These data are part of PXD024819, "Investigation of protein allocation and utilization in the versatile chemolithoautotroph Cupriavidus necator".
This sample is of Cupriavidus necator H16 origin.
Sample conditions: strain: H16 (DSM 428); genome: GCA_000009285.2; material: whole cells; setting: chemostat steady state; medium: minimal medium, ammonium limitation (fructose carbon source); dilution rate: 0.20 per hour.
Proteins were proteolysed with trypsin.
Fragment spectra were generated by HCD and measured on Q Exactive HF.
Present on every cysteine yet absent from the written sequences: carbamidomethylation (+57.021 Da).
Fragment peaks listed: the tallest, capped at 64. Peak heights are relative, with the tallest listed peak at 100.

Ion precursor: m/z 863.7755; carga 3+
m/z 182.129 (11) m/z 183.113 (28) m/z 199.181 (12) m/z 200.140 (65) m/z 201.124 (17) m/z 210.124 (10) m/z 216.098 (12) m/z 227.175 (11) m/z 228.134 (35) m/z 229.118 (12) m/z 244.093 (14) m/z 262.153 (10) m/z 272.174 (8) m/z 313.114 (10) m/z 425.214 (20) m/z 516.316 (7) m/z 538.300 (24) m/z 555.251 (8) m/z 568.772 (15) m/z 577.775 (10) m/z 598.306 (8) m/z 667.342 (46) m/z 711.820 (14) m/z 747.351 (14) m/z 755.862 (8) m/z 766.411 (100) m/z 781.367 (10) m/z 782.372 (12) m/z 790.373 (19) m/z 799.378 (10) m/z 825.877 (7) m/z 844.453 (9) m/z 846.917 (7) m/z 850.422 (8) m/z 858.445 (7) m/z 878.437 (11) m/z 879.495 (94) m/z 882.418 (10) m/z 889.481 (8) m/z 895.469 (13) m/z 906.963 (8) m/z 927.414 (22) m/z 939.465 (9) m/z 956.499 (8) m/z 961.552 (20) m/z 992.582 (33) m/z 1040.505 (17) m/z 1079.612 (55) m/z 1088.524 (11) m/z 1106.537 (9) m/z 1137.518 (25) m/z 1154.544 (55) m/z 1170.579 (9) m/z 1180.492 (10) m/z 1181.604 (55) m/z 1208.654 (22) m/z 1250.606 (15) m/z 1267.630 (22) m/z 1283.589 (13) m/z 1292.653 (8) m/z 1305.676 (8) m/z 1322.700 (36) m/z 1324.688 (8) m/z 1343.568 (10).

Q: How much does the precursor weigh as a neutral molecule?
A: Mass (neutral) 2588.305 Da, computed as (m/z − 1.00728) × 3.

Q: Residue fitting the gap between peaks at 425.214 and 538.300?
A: gap=113.086; residue=leucine or isoleucine (L/I); residue mass=113.084

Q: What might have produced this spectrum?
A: QVPDRADISGDINESLIVELYSR 99%

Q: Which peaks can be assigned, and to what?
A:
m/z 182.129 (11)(?) m/z 183.113 (28)(int(IS-H2O)) m/z 199.181 (12)(int(LI-CO)) m/z 200.140 (65)(a2) m/z 201.124 (17)(int(IS)) m/z 210.124 (10)(b2-H2O) m/z 216.098 (12)(int(NE-CO)) m/z 227.175 (11)(int(LI)) m/z 228.134 (35)(b2) m/z 229.118 (12)(int(DI)) m/z 244.093 (14)(int(NE)) m/z 262.153 (10)(y2) m/z 272.174 (8)(?) m/z 313.114 (10)(?) m/z 425.214 (20)(y3) m/z 516.316 (7)(?) m/z 538.300 (24)(y4) m/z 555.251 (8)(int(PDRAD)) m/z 568.772 (15)(b11-H2O++) m/z 577.775 (10)(b11++) m/z 598.306 (8)(?) m/z 667.342 (46)(?) m/z 711.820 (14)(?) m/z 747.351 (14)(b14-NH3++) m/z 755.862 (8)(b14++) m/z 766.411 (100)(y6) m/z 781.367 (10)(?) m/z 782.372 (12)(b7) m/z 790.373 (19)(b15-H2O++) m/z 799.378 (10)(b15++) m/z 825.877 (7)(?) m/z 844.453 (9)(?) m/z 846.917 (7)(b16-H2O++) m/z 850.422 (8)(?) m/z 858.445 (7)(?) m/z 878.437 (11)(b8-NH3) m/z 879.495 (94)(y7) m/z 882.418 (10)(?) m/z 889.481 (8)(?) m/z 895.469 (13)(b8) m/z 906.963 (8)(?) m/z 927.414 (22)(?) m/z 939.465 (9)(?) m/z 956.499 (8)(?) m/z 961.552 (20)(?) m/z 992.582 (33)(y8) m/z 1040.505 (17)(?) m/z 1079.612 (55)(y9) m/z 1088.524 (11)(?) m/z 1106.537 (9)(?) m/z 1137.518 (25)(b11-NH3) m/z 1154.544 (55)(b11) m/z 1170.579 (9)(?) m/z 1180.492 (10)(?) m/z 1181.604 (55)(y21++) m/z 1208.654 (22)(y10) m/z 1250.606 (15)(b12-NH3) m/z 1267.630 (22)(b12) m/z 1283.589 (13)(?) m/z 1292.653 (8)(?) m/z 1305.676 (8)(y11-NH3) m/z 1322.700 (36)(y11) m/z 1324.688 (8)(?) m/z 1343.568 (10)(?).

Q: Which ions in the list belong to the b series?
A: b2, b7, b8, b11, b12, b14 and b15.

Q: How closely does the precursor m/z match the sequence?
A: By calculation the m/z is 863.7767, which means an error of -1.4 ppm.

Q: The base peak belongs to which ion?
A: The peak at m/z 766.411 belongs to y6, i.e. the last 6 residues (VELYSR), charge 1+.

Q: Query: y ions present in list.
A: y2, y3, y4, y6, y7, y8, y9, y10, y11 and y21.